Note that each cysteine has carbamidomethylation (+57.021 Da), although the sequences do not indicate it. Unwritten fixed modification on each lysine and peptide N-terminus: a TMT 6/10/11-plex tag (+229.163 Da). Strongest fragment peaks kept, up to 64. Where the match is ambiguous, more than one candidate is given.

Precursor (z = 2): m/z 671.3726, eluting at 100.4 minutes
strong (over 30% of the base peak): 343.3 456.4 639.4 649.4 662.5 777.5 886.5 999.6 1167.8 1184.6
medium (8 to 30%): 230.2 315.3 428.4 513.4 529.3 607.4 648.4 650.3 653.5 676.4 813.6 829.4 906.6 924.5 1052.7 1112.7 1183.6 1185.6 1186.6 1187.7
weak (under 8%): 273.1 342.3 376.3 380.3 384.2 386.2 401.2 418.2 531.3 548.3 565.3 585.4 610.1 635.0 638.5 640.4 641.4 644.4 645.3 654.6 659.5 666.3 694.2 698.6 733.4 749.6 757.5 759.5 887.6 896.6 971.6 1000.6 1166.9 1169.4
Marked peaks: y3 +QDR (418.2); y4 +F (565.3); y5 +T (666.3); y6 +Y (829.4); y7 +G (886.5); y8 +I (999.6); b1 +L (343.3); b2 +I (456.4); b3 +G (513.4); b4 +Y (676.4); b5 +T (777.5); b6 +F (924.5); b7 +Q (1052.7); b8 +D (1167.8); y2-NH3 (273.1); y3-NH3 (401.2); y4-NH3 (548.3); b5-H2O (759.5); b6-H2O (906.6); a1 (315.3); a2 (428.4); a6 (896.6); a4 or y5-H2O (648.4); parent-H2O++ (662.5); y7 isotope (887.6); y8 isotope (1000.6)
Peptide call: LIGYTFQDR
Estimated confidence: confident
Alternative assignments: none in contention
Calculated mass: 1340.7291 Da | Bonds covered: 8 of 8 | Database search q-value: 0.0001 | Protein match: Ribonuclease 3 (DROSHA, Q9NRR4) | Protein positions: 882-890 | Taxon: Homo sapiens

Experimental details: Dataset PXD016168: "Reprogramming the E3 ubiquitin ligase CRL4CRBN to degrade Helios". Sample species: Homo sapiens. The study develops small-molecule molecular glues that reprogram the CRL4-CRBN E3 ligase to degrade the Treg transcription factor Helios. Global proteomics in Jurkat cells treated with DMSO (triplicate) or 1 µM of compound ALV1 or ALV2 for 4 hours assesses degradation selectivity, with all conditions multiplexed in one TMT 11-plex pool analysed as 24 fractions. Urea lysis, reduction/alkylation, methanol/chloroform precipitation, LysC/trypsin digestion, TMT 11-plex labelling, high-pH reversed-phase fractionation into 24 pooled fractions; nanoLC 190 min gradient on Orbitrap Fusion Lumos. Cleaved with trypsin. MS2 spectra: CID, acquired on Orbitrap Fusion Lumos. Low-resolution MS/MS; allow 0.5 m/z on fragment masses.